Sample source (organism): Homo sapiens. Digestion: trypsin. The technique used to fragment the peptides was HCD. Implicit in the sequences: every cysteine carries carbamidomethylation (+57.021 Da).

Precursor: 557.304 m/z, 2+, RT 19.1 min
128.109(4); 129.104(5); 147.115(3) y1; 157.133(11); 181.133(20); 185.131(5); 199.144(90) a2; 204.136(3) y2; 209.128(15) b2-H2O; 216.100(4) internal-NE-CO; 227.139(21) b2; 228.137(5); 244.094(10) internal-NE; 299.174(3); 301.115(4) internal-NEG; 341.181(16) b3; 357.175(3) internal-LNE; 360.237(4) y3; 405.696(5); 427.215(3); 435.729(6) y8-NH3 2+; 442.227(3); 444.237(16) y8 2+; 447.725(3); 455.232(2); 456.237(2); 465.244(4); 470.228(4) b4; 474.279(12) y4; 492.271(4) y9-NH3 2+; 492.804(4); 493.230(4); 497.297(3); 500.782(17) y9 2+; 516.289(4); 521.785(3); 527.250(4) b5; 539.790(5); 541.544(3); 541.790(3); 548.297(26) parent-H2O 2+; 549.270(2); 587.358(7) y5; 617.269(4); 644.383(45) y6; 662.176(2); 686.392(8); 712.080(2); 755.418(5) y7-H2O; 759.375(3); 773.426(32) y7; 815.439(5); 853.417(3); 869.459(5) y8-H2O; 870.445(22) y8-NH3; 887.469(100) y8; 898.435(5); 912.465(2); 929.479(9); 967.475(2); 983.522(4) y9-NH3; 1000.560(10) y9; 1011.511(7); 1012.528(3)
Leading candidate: (+42.01)-ALNEGINRGK
Confidence in the match: 0.99
Alternatives: none in contention
Mods: acetylation on the N-terminus
Molecular formula: C46H80N16O16
Calculated monoisotopic mass: 1112.5938 Da
Backbone bonds with an ion: 9 of 9
Order taken from the database: none